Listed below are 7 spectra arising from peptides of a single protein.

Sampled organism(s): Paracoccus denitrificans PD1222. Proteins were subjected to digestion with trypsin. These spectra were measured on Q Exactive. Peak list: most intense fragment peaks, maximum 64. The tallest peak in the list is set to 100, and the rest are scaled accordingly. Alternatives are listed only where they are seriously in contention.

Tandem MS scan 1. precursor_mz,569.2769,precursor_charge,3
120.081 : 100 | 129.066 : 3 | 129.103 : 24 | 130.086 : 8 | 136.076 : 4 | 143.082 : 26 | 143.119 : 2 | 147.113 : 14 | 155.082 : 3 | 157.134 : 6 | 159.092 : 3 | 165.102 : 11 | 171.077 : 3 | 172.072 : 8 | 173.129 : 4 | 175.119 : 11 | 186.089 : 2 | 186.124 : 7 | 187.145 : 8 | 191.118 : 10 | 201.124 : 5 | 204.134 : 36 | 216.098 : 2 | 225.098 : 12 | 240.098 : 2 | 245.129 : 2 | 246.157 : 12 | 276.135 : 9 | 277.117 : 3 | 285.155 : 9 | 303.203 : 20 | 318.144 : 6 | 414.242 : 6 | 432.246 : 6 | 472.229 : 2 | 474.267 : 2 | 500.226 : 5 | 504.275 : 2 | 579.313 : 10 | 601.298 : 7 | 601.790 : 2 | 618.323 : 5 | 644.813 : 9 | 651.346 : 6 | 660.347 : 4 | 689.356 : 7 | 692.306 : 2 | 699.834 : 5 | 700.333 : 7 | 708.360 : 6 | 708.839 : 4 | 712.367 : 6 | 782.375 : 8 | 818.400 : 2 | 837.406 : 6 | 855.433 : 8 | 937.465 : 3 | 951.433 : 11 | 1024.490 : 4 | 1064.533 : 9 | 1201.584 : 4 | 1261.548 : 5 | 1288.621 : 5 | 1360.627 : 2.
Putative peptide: AAFQSHLNEEFEVGK
Match probability: 99%
Fragment annotation:
120.081 : 100 (immonium F) | 129.066 : 3 (?) | 129.103 : 24 (y1-H2O) | 130.086 : 8 (y1-NH3) | 136.076 : 4 (?) | 143.082 : 26 (b2) | 143.119 : 2 (?) | 147.113 : 14 (y1) | 155.082 : 3 (?) | 157.134 : 6 (?) | 159.092 : 3 (?) | 165.102 : 11 (?) | 171.077 : 3 (?) | 172.072 : 8 (?) | 173.129 : 4 (?) | 175.119 : 11 (?) | 186.089 : 2 (?) | 186.124 : 7 (y2-H2O) | 187.145 : 8 (?) | 191.118 : 10 (?) | 201.124 : 5 (?) | 204.134 : 36 (y2) | 216.098 : 2 (QS internal) | 225.098 : 12 (SH internal) | 240.098 : 2 (?) | 245.129 : 2 (?) | 246.157 : 12 (?) | 276.135 : 9 (FQ internal) | 277.117 : 3 (EF internal) | 285.155 : 9 (?) | 303.203 : 20 (y3) | 318.144 : 6 (?) | 414.242 : 6 (?) | 432.246 : 6 (y4) | 472.229 : 2 (?) | 474.267 : 2 (?) | 500.226 : 5 (FQSH internal) | 504.275 : 2 (?) | 579.313 : 10 (y5) | 601.298 : 7 (y10++) | 601.790 : 2 (?) | 618.323 : 5 (?) | 644.813 : 9 (y11++) | 651.346 : 6 (?) | 660.347 : 4 (?) | 689.356 : 7 (?) | 692.306 : 2 (?) | 699.834 : 5 (y12-H2O++) | 700.333 : 7 (y12-NH3++) | 708.360 : 6 (y6) | 708.839 : 4 (y12++) | 712.367 : 6 (?) | 782.375 : 8 (y13++) | 818.400 : 2 (?) | 837.406 : 6 (y7) | 855.433 : 8 (?) | 937.465 : 3 (?) | 951.433 : 11 (y8) | 1024.490 : 4 (?) | 1064.533 : 9 (y9) | 1201.584 : 4 (y10) | 1261.548 : 5 (?) | 1288.621 : 5 (y11) | 1360.627 : 2 (?).

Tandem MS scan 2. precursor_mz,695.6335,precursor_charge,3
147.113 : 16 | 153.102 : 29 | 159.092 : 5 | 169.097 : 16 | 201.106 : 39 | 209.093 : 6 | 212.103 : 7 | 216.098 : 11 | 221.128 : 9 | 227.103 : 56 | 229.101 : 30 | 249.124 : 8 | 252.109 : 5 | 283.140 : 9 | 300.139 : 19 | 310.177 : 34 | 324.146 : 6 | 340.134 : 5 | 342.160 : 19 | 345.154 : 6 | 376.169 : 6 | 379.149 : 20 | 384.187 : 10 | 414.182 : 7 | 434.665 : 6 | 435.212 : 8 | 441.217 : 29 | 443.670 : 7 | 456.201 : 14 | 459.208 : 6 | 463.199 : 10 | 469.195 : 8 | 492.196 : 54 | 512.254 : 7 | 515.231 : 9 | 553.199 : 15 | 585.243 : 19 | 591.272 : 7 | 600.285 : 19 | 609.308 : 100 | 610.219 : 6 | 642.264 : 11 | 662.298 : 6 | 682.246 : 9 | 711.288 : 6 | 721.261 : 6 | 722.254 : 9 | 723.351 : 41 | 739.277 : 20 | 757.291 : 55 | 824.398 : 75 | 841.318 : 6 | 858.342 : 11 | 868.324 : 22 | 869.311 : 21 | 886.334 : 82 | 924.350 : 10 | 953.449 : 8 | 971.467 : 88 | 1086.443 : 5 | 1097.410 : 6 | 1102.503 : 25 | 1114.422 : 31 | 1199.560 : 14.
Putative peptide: FGHNEGDEPMFTNPAMYK
Match probability: 99%
Fragment annotation:
147.113 : 16 (y1) | 153.102 : 29 (?) | 159.092 : 5 (?) | 169.097 : 16 (PA internal) | 201.106 : 39 (PM-CO internal) | 209.093 : 6 (EP-H2O internal) | 212.103 : 7 (NP internal) | 216.098 : 11 (TN internal) | 221.128 : 9 (FT-CO internal) | 227.103 : 56 (EP internal) | 229.101 : 30 (PM internal) | 249.124 : 8 (FT internal) | 252.109 : 5 (HN internal) | 283.140 : 9 (NPA internal) | 300.139 : 19 (PAM internal) | 310.177 : 34 (y2) | 324.146 : 6 (b3-H2O) | 340.134 : 5 (?) | 342.160 : 19 (b3) | 345.154 : 6 (?) | 376.169 : 6 (PMF internal) | 379.149 : 20 (b7++) | 384.187 : 10 (TNPA internal) | 414.182 : 7 (NPAM internal) | 434.665 : 6 (b8-H2O++) | 435.212 : 8 (?) | 441.217 : 29 (y3) | 443.670 : 7 (b8++) | 456.201 : 14 (b4) | 459.208 : 6 (?) | 463.199 : 10 (PAMY internal) | 469.195 : 8 (?) | 492.196 : 54 (b9++) | 512.254 : 7 (y4) | 515.231 : 9 (?) | 553.199 : 15 (?) | 585.243 : 19 (b5) | 591.272 : 7 (?) | 600.285 : 19 (y10++) | 609.308 : 100 (y5) | 610.219 : 6 (?) | 642.264 : 11 (b6) | 662.298 : 6 (?) | 682.246 : 9 (?) | 711.288 : 6 (?) | 721.261 : 6 (?) | 722.254 : 9 (?) | 723.351 : 41 (y6) | 739.277 : 20 (b7-H2O) | 757.291 : 55 (b7) | 824.398 : 75 (y7) | 841.318 : 6 (?) | 858.342 : 11 (a8) | 868.324 : 22 (b8-H2O) | 869.311 : 21 (b8-NH3) | 886.334 : 82 (b8) | 924.350 : 10 (?) | 953.449 : 8 (y8-H2O) | 971.467 : 88 (y8) | 1086.443 : 5 (?) | 1097.410 : 6 (b10-NH3) | 1102.503 : 25 (y9) | 1114.422 : 31 (b10) | 1199.560 : 14 (y10).

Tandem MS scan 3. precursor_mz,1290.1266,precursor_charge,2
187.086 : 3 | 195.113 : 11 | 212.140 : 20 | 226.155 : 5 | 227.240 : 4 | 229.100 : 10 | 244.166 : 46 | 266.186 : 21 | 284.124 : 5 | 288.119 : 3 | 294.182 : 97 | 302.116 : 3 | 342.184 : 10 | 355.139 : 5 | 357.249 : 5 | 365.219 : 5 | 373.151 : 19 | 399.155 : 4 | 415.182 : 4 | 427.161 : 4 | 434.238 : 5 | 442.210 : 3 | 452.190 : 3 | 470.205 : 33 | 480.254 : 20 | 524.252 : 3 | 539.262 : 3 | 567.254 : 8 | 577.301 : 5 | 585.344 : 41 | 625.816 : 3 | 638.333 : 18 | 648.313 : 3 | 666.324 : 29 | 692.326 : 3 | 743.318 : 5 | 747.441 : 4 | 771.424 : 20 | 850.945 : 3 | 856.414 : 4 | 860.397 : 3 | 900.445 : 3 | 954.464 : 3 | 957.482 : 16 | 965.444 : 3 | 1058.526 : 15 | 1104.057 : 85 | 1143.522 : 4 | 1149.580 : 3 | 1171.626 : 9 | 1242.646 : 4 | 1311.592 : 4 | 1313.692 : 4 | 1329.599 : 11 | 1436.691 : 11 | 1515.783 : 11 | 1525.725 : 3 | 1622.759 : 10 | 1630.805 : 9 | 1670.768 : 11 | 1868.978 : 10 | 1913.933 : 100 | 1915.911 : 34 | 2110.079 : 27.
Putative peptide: ADWPPVPADDTTAALTGEWPMLPK
Match probability: 99%
Fragment annotation:
187.086 : 3 (?) | 195.113 : 11 (PP internal) | 212.140 : 20 (?) | 226.155 : 5 (y2-H2O) | 227.240 : 4 (?) | 229.100 : 10 (PM internal) | 244.166 : 46 (y2) | 266.186 : 21 (?) | 284.124 : 5 (PAD internal) | 288.119 : 3 (TGE internal) | 294.182 : 97 (PPV internal) | 302.116 : 3 (?) | 342.184 : 10 (PML internal) | 355.139 : 5 (b3-H2O) | 357.249 : 5 (y3) | 365.219 : 5 (PVPA internal) | 373.151 : 19 (b3) | 399.155 : 4 (?) | 415.182 : 4 (WPM internal) | 427.161 : 4 (?) | 434.238 : 5 (?) | 442.210 : 3 (a4) | 452.190 : 3 (b4-H2O) | 470.205 : 33 (b4) | 480.254 : 20 (?) | 524.252 : 3 (?) | 539.262 : 3 (a5) | 567.254 : 8 (b5) | 577.301 : 5 (PPVPAD internal) | 585.344 : 41 (y5) | 625.816 : 3 (?) | 638.333 : 18 (a6) | 648.313 : 3 (b6-H2O) | 666.324 : 29 (b6) | 692.326 : 3 (?) | 743.318 : 5 (?) | 747.441 : 4 (?) | 771.424 : 20 (y6) | 850.945 : 3 (?) | 856.414 : 4 (?) | 860.397 : 3 (?) | 900.445 : 3 (y17-NH3++) | 954.464 : 3 (?) | 957.482 : 16 (y8) | 965.444 : 3 (?) | 1058.526 : 15 (y9) | 1104.057 : 85 (y21++) | 1143.522 : 4 (?) | 1149.580 : 3 (?) | 1171.626 : 9 (y10) | 1242.646 : 4 (y11) | 1311.592 : 4 (?) | 1313.692 : 4 (y12) | 1329.599 : 11 (?) | 1436.691 : 11 (?) | 1515.783 : 11 (y14) | 1525.725 : 3 (?) | 1622.759 : 10 (b16) | 1630.805 : 9 (y15) | 1670.768 : 11 (?) | 1868.978 : 10 (?) | 1913.933 : 100 (y18) | 1915.911 : 34 (?) | 2110.079 : 27 (y20).

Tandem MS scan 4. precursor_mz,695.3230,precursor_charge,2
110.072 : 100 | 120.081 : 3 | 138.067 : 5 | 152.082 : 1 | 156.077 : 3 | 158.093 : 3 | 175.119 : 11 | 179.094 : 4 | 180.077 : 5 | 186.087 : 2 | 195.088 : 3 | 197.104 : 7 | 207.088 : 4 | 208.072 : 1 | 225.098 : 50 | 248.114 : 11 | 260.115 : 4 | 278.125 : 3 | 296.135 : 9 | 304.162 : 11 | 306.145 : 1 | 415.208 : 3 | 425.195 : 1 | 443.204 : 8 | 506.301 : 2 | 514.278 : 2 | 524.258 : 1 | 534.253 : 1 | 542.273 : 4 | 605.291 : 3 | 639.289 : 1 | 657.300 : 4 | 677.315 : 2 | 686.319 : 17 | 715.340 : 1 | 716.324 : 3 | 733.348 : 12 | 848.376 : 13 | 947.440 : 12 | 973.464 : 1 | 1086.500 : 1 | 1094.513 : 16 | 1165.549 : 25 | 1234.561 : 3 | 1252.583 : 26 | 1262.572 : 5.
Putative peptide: HSAFVDQATEER
Match probability: 99%
Fragment annotation:
110.072 : 100 (immonium H) | 120.081 : 3 (immonium F) | 138.067 : 5 (?) | 152.082 : 1 (?) | 156.077 : 3 (?) | 158.093 : 3 (y1-NH3) | 175.119 : 11 (y1) | 179.094 : 4 (?) | 180.077 : 5 (?) | 186.087 : 2 (?) | 195.088 : 3 (?) | 197.104 : 7 (a2) | 207.088 : 4 (b2-H2O) | 208.072 : 1 (?) | 225.098 : 50 (b2) | 248.114 : 11 (?) | 260.115 : 4 (?) | 278.125 : 3 (b3-H2O) | 296.135 : 9 (b3) | 304.162 : 11 (y2) | 306.145 : 1 (SAF internal) | 415.208 : 3 (a4) | 425.195 : 1 (b4-H2O) | 443.204 : 8 (b4) | 506.301 : 2 (?) | 514.278 : 2 (a5) | 524.258 : 1 (b5-H2O) | 534.253 : 1 (y4) | 542.273 : 4 (b5) | 605.291 : 3 (y5) | 639.289 : 1 (b6-H2O) | 657.300 : 4 (b6) | 677.315 : 2 (?) | 686.319 : 17 (parent-H2O++) | 715.340 : 1 (y6-H2O) | 716.324 : 3 (y6-NH3) | 733.348 : 12 (y6) | 848.376 : 13 (y7) | 947.440 : 12 (y8) | 973.464 : 1 (?) | 1086.500 : 1 (?) | 1094.513 : 16 (y9) | 1165.549 : 25 (y10) | 1234.561 : 3 (y11-H2O) | 1252.583 : 26 (y11) | 1262.572 : 5 (?).

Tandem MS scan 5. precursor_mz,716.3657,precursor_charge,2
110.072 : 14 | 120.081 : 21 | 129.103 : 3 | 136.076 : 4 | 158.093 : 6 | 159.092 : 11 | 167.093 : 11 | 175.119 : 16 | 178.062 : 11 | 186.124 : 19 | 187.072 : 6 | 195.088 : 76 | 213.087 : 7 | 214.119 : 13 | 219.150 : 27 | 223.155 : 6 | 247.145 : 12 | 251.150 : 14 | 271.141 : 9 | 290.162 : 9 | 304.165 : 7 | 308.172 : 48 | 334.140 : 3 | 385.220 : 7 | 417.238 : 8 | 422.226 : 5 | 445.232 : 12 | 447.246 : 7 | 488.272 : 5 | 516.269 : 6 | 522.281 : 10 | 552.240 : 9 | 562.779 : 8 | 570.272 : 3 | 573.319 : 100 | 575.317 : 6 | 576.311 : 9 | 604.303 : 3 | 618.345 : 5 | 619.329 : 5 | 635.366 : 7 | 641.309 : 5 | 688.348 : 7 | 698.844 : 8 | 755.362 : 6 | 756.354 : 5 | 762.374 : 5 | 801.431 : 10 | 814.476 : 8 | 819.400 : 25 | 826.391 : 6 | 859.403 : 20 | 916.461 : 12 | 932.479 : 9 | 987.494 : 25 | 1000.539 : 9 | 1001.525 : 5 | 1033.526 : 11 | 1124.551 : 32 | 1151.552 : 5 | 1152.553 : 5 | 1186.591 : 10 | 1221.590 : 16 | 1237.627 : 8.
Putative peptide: GHLHADLDPLGMR
Match probability: 90%
Fragment annotation:
110.072 : 14 (immonium H) | 120.081 : 21 (?) | 129.103 : 3 (?) | 136.076 : 4 (?) | 158.093 : 6 (y1-NH3) | 159.092 : 11 (?) | 167.093 : 11 (a2) | 175.119 : 16 (y1) | 178.062 : 11 (?) | 186.124 : 19 (?) | 187.072 : 6 (AD internal) | 195.088 : 76 (b2) | 213.087 : 7 (DP internal) | 214.119 : 13 (?) | 219.150 : 27 (?) | 223.155 : 6 (HL-CO internal) | 247.145 : 12 (?) | 251.150 : 14 (HL internal) | 271.141 : 9 (?) | 290.162 : 9 (b3-H2O) | 304.165 : 7 (?) | 308.172 : 48 (b3) | 334.140 : 3 (?) | 385.220 : 7 (?) | 417.238 : 8 (a4) | 422.226 : 5 (?) | 445.232 : 12 (b4) | 447.246 : 7 (?) | 488.272 : 5 (a5) | 516.269 : 6 (b5) | 522.281 : 10 (?) | 552.240 : 9 (?) | 562.779 : 8 (y10++) | 570.272 : 3 (?) | 573.319 : 100 (y5) | 575.317 : 6 (?) | 576.311 : 9 (?) | 604.303 : 3 (?) | 618.345 : 5 (?) | 619.329 : 5 (?) | 635.366 : 7 (?) | 641.309 : 5 (?) | 688.348 : 7 (y6) | 698.844 : 8 (?) | 755.362 : 6 (?) | 756.354 : 5 (?) | 762.374 : 5 (?) | 801.431 : 10 (y7) | 814.476 : 8 (?) | 819.400 : 25 (?) | 826.391 : 6 (?) | 859.403 : 20 (b8) | 916.461 : 12 (y8) | 932.479 : 9 (?) | 987.494 : 25 (y9) | 1000.539 : 9 (?) | 1001.525 : 5 (?) | 1033.526 : 11 (?) | 1124.551 : 32 (y10) | 1151.552 : 5 (?) | 1152.553 : 5 (?) | 1186.591 : 10 (?) | 1221.590 : 16 (?) | 1237.627 : 8 (y11).
Further peaks fit a co-eluting peptide: RLDHIWATPDIANAGHNSR (3+), giving b3 at 385.220, b4 at 522.281, y5 at 570.272, b5 at 635.366, y6 at 641.309, y8 at 826.391, y11 at 1151.552

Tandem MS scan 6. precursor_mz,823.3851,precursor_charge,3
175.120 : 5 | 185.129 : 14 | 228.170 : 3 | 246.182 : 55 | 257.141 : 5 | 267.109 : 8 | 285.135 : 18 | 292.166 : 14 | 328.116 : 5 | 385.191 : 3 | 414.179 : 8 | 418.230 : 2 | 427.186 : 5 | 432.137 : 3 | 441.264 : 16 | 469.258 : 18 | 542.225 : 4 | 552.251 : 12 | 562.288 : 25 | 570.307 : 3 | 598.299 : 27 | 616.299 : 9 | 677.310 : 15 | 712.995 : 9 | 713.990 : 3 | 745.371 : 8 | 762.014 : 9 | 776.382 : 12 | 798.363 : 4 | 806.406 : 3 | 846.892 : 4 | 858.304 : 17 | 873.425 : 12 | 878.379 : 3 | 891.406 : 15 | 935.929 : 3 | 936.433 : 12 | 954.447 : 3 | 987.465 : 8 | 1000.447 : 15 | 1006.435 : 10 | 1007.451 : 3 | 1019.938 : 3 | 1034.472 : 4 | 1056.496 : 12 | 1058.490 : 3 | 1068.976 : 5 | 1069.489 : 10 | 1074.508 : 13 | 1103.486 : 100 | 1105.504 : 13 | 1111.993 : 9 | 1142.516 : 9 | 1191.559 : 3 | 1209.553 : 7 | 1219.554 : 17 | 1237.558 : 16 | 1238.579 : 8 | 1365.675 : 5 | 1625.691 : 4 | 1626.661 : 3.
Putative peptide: AIFHEFQGGSYKPDDVDGSGDVK
Match probability: 99%
Fragment annotation:
175.120 : 5 (?) | 185.129 : 14 (b2) | 228.170 : 3 (y2-H2O) | 246.182 : 55 (y2) | 257.141 : 5 (FH-CO internal) | 267.109 : 8 (HE internal) | 285.135 : 18 (FH internal) | 292.166 : 14 (YK internal) | 328.116 : 5 (PDD internal) | 385.191 : 3 (?) | 414.179 : 8 (FHE internal) | 418.230 : 2 (y4) | 427.186 : 5 (PDDV internal) | 432.137 : 3 (?) | 441.264 : 16 (a4) | 469.258 : 18 (b4) | 542.225 : 4 (?) | 552.251 : 12 (y11++) | 562.288 : 25 (y6) | 570.307 : 3 (a5) | 598.299 : 27 (b5) | 616.299 : 9 (y12++) | 677.310 : 15 (y7) | 712.995 : 9 (?) | 713.990 : 3 (?) | 745.371 : 8 (b6) | 762.014 : 9 (y21+++) | 776.382 : 12 (y8) | 798.363 : 4 (y16++) | 806.406 : 3 (?) | 846.892 : 4 (b15++) | 858.304 : 17 (?) | 873.425 : 12 (b7) | 878.379 : 3 (?) | 891.406 : 15 (y9) | 935.929 : 3 (y18++) | 936.433 : 12 (?) | 954.447 : 3 (?) | 987.465 : 8 (b9) | 1000.447 : 15 (y19++) | 1006.435 : 10 (y10) | 1007.451 : 3 (?) | 1019.938 : 3 (?) | 1034.472 : 4 (?) | 1056.496 : 12 (b10-H2O) | 1058.490 : 3 (?) | 1068.976 : 5 (y20++) | 1069.489 : 10 (?) | 1074.508 : 13 (b10) | 1103.486 : 100 (y11) | 1105.504 : 13 (?) | 1111.993 : 9 (b21++) | 1142.516 : 9 (y21++) | 1191.559 : 3 (?) | 1209.553 : 7 (?) | 1219.554 : 17 (b11-H2O) | 1237.558 : 16 (b11) | 1238.579 : 8 (?) | 1365.675 : 5 (b12) | 1625.691 : 4 (?) | 1626.661 : 3 (?).

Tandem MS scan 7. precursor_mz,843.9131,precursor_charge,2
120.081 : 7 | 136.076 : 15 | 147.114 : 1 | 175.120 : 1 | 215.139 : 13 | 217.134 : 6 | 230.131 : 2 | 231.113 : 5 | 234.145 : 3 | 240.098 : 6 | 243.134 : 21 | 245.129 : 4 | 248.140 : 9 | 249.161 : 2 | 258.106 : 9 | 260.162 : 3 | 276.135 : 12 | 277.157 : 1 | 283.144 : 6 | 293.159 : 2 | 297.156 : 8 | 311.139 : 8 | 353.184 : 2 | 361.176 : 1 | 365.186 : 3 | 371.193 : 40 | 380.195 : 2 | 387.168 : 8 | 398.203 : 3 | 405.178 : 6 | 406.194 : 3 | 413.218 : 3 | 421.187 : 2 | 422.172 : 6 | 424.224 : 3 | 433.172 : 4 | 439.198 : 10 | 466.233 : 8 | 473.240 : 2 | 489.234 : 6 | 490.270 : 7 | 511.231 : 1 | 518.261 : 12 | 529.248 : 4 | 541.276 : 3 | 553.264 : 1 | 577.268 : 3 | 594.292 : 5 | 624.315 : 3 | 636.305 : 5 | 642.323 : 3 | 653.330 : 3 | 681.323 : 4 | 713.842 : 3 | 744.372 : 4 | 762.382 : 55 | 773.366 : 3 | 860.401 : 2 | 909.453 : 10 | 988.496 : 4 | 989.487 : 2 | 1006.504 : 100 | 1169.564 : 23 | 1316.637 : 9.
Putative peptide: LEQFYPFPAQTMSK
Match probability: 99%
Fragment annotation:
120.081 : 7 (immonium F) | 136.076 : 15 (immonium Y) | 147.114 : 1 (y1) | 175.120 : 1 (?) | 215.139 : 13 (a2) | 217.134 : 6 (PF-CO internal) | 230.131 : 2 (?) | 231.113 : 5 (?) | 234.145 : 3 (y2) | 240.098 : 6 (?) | 243.134 : 21 (b2) | 245.129 : 4 (PF internal) | 248.140 : 9 (QF-CO internal) | 249.161 : 2 (?) | 258.106 : 9 (?) | 260.162 : 3 (?) | 276.135 : 12 (QF internal) | 277.157 : 1 (?) | 283.144 : 6 (FY-CO internal) | 293.159 : 2 (?) | 297.156 : 8 (PAQ internal) | 311.139 : 8 (FY internal) | 353.184 : 2 (b3-H2O) | 361.176 : 1 (?) | 365.186 : 3 (y3) | 371.193 : 40 (b3) | 380.195 : 2 (?) | 387.168 : 8 (EQF-H2O internal) | 398.203 : 3 (PAQT internal) | 405.178 : 6 (EQF internal) | 406.194 : 3 (?) | 413.218 : 3 (PFPA internal) | 421.187 : 2 (?) | 422.172 : 6 (?) | 424.224 : 3 (?) | 433.172 : 4 (?) | 439.198 : 10 (QFY internal) | 466.233 : 8 (y4) | 473.240 : 2 (?) | 489.234 : 6 (?) | 490.270 : 7 (a4) | 511.231 : 1 (?) | 518.261 : 12 (b4) | 529.248 : 4 (PAQTM internal) | 541.276 : 3 (PFPAQ internal) | 553.264 : 1 (?) | 577.268 : 3 (y5-NH3) | 594.292 : 5 (y5) | 624.315 : 3 (?) | 636.305 : 5 (?) | 642.323 : 3 (PFPAQT internal) | 653.330 : 3 (a5) | 681.323 : 4 (b5) | 713.842 : 3 (y12-H2O++) | 744.372 : 4 (y7-H2O) | 762.382 : 55 (y7) | 773.366 : 3 (?) | 860.401 : 2 (?) | 909.453 : 10 (y8) | 988.496 : 4 (y9-H2O) | 989.487 : 2 (?) | 1006.504 : 100 (y9) | 1169.564 : 23 (y10) | 1316.637 : 9 (y11).

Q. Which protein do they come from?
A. 2-oxoglutarate dehydrogenase E1 component (Pden_0555, A1AZH3).

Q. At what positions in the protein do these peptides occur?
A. ADWPPVPADDTTAALTGEWPMLPK (68-91), GHLHADLDPLGMR (138-150), AIFHEFQGGSYKPDDVDGSGDVK (313-335), FGHNEGDEPMFTNPAMYK (497-514), AAFQSHLNEEFEVGK (546-560), HSAFVDQATEER (669-680), LEQFYPFPAQTMSK (896-909).

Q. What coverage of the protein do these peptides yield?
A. The covered part amounts to 119 of 988 residues (12%).